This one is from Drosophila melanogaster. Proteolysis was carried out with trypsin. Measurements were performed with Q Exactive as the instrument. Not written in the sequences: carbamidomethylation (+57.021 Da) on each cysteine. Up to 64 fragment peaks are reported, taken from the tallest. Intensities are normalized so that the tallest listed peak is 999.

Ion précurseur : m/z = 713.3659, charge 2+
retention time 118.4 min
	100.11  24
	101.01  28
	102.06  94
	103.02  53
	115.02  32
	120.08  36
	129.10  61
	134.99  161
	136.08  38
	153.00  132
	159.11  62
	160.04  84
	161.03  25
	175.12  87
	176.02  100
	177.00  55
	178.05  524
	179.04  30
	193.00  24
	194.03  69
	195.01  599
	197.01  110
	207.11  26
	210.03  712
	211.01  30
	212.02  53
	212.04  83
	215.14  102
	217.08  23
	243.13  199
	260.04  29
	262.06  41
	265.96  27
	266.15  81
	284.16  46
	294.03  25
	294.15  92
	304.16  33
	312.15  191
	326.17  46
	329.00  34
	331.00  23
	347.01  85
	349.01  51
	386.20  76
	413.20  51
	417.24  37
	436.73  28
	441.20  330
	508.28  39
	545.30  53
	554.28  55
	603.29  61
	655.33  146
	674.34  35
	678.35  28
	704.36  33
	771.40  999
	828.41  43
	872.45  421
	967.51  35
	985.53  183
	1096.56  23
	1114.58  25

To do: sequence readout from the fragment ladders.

The precursor appears at m/z 713.3659 with charge 2+; its neutral mass is 1424.717 Da.

y-ion ladder, read starting at the C-terminus, from H2O plus a proton (19.018):
y1 175.12: +156.10 = R
y2 304.16: +129.04 = E
y3 417.24: +113.08 = L/I
y4 545.30: +128.06 = Q
y5 674.34: +129.04 = E
y6 771.40: +97.06 = P
y7 872.45: +101.05 = T
y8 985.53: +113.08 = L/I
y9 1114.58: +129.05 = E
What is left from the last y ion to MH+: 311.14 = residues not identified by this step

b series, read from the N-terminus, beginning at a proton (1.007):
b 312.15: +311.14 = residues not identified by this step
b 441.20: +129.05 = E
b 554.28: +113.08 = L/I
b 655.33: +101.05 = T

Together the steps give (311.14 Da)ELTPEQLER, with each open stretch written as its mass. Any L could be I.

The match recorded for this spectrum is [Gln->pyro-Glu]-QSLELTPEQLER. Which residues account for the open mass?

- [Gln->pyro-Glu]-QSL: calculated 311.148, observed 311.14
Its calculated mass is 1424.715 Da, and the precursor gives 1424.717.

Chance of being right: 99%
Identified fragments: immonium E (102.06); y1 (175.12); internal-LT (215.14); internal-LE (243.13); a3 (284.16); b3-H2O (294.15); y2 (304.16); b3 (312.15); y6++ (386.20); a4 (413.20); y3 (417.24); y7++ (436.73); b4 (441.20); y4 (545.30); b5 (554.28); b6 (655.33); y5 (674.34); precursor-H2O++ (704.36); y6 (771.40); y7 (872.45); y8-H2O (967.51); y8 (985.53); y9-H2O (1096.56); y9 (1114.58)